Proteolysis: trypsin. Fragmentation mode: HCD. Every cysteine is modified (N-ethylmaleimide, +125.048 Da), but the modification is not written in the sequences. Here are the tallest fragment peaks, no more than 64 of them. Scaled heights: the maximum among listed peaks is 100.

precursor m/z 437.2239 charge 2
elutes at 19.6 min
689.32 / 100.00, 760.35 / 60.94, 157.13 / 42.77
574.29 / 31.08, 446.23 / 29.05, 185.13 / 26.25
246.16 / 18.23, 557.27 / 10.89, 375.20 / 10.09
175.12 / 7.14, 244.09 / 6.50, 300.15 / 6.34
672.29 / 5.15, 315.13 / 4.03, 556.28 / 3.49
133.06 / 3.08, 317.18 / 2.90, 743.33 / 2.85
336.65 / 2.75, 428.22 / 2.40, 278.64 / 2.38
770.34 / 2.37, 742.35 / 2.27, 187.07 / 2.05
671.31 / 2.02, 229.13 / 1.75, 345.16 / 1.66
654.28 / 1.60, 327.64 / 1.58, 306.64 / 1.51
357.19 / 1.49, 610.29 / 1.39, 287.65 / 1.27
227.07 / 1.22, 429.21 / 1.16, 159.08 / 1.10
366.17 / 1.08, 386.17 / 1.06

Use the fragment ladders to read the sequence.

Precursor record: m/z 437.2239 | charge 2+ | neutral mass 872.433 Da.

y series | from C-terminus | start H2O + H+ (19.018):
y1 175.12: +156.10 = R
y2 246.16: +71.04 = A
y3 375.20: +129.04 = E
y4 446.23: +71.03 = A
y5 574.29: +128.06 = Q
y6 689.32: +115.03 = D
y7 760.35: +71.03 = A
From the last y ion up to MH+: 113.09 = L/I

b ladder (N-terminus first), start = proton (1.007):
b2 185.13: +184.12 = possibly A + L/I
b3 300.15: +115.02 = D
b4 428.22: +128.07 = Q

Matched peptide: LADQAEAR. Calculated mass: 872.435 Da. The masses do not tell L from I, so that choice is not read from the ladders.

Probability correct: 99%
Peak labels: y1 175.12, y2 246.16, y3 375.20, y4 446.23, y5 574.29, y5++ 287.65, y6 689.32, y6++ 345.16, y7 760.35, b2 185.13, b3 300.15, b4 428.22, y2-NH3 229.13, y3-H2O 357.19, y4-NH3 429.21, y5-H2O 556.28, y5-NH3 557.27, y5-H2O++ 278.64, y6-H2O 671.31, y6-NH3 672.29, y6-NH3++ 336.65, y7-H2O 742.35, y7-NH3 743.33, a2 157.13, int. AD-CO 159.08, int. AD 187.07, int. DQ 244.09, int. ADQ 315.13, int. ADQA 386.17